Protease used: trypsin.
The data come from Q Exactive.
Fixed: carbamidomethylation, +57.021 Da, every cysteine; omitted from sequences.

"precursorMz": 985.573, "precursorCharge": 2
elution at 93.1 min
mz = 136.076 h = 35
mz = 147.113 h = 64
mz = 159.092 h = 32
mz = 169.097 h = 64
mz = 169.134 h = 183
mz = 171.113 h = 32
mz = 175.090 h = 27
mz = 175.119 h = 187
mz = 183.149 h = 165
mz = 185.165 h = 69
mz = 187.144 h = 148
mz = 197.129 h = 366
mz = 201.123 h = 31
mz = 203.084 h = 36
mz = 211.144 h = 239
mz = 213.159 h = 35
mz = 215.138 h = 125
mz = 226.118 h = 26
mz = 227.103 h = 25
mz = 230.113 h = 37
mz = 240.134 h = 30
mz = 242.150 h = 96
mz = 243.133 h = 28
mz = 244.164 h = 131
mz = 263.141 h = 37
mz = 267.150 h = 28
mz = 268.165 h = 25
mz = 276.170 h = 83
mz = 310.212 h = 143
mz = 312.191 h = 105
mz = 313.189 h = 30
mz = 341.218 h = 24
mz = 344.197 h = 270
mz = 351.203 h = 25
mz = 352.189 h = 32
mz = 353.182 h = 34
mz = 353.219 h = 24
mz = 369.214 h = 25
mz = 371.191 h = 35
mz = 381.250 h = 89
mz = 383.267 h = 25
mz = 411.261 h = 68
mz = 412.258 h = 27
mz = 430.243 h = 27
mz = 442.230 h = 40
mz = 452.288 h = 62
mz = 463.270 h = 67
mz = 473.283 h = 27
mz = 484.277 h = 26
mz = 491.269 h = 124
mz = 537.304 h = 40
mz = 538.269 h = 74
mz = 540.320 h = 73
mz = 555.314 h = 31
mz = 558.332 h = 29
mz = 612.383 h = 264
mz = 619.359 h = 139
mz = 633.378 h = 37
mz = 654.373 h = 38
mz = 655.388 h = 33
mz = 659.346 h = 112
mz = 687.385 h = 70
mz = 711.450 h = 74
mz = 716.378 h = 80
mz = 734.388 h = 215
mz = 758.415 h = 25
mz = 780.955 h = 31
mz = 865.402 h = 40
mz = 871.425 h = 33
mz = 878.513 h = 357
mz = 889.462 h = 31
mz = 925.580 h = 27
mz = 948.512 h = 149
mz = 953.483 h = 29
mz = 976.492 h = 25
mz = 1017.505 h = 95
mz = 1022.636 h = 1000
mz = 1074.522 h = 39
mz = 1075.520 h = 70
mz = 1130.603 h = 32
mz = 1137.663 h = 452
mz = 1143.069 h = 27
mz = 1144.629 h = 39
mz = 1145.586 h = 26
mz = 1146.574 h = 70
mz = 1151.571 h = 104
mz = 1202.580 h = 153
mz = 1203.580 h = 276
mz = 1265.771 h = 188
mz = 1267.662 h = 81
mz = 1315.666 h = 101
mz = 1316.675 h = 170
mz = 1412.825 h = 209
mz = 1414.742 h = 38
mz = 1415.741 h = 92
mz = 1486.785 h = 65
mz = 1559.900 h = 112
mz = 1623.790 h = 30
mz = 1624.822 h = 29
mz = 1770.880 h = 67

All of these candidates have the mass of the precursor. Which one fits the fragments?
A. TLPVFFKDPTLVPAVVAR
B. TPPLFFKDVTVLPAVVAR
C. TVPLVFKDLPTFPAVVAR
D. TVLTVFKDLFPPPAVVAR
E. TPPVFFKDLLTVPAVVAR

A. Number of matched b and y ions: 16 for A, 3 for B, 5 for C, 4 for D and 4 for E.

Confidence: 90%
Fragment matches:
  175.119 y1
  612.383 y6
  711.450 y7
  925.580 y9
  1022.636 y10
  1137.663 y11
  1265.771 y12
  633.378 y12++
  1412.825 y13
  1559.900 y14
  878.513 y16++
  215.138 b2
  312.191 b3
  411.261 b4
  558.332 b5
  948.512 b8
  197.129 b2-H2O
  540.320 b5-H2O
  687.385 b6-H2O
  187.144 a2
  383.267 a4
  169.097 int PA
  171.113 int AV
  183.149 int LP-CO
  185.165 int LV-CO
  211.144 int LP
  213.159 int LV
  268.165 int VPA
  276.170 int FK
  310.212 int LPV
  341.218 int AVVA
  344.197 int PVF
  381.250 int LVPA
  442.230 int KDPT
  491.269 int PVFF
  538.269 int FFKD
  619.359 int PVFFK
  734.388 int PVFFKD